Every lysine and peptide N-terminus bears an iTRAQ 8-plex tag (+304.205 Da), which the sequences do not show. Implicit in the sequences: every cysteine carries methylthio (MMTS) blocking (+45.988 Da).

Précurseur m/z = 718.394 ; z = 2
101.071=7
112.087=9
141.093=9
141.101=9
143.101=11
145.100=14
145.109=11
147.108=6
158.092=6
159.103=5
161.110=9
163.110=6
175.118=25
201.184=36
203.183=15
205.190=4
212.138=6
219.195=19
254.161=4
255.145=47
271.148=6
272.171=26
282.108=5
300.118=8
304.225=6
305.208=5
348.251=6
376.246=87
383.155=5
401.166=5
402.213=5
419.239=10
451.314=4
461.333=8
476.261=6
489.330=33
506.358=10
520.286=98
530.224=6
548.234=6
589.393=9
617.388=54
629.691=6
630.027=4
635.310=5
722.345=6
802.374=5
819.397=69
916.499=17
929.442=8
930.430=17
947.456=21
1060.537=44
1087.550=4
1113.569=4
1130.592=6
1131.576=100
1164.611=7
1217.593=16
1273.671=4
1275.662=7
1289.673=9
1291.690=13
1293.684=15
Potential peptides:
1. ALQPSDTFPR | 99%
PTMs: only the fixed ones
Molecular formula: C57[13C]7H102N17[15N]O19
Theoretical neutral mass: 1434.7774 Da
Intensity explained: 62%
Bonds covered: 9 of 9
Measured neutral mass: 1434.773 Da
Stretches of unproven order: none
What each peak is: 101.071 = imm(Q), 112.087 = imm(R-NH3), 158.092 = y1-NH3, 175.118 = y1, 254.161 = y2-H2O, 255.145 = y2-NH3, 272.171 = y2, 282.108 = int PSD-H2O, 300.118 = int PSD, 348.251 = a1, 376.246 = b1, 401.166 = int PSDT, 402.213 = y3-NH3, 419.239 = y3, 461.333 = a2, 489.330 = b2, 520.286 = y4, 548.234 = int PSDTF, 589.393 = a3, 617.388 = b3, 635.310 = y5, 722.345 = y6, 802.374 = y7-NH3, 819.397 = y7, 916.499 = b6, 929.442 = y8-H2O, 930.430 = y8-NH3, 947.456 = y8, 1060.537 = y9, 1164.611 = b8

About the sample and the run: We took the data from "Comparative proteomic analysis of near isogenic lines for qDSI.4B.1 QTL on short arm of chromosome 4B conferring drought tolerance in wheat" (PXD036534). The origin of the sample is Triticum aestivum. Sample details: strain: near-isogenic line pair qDSI.4B.1-8; material: flag leaf; time: 7 days after anthesis; fraction: 8. Digestion protease: trypsin. Spectra were acquired on Q Exactive HF.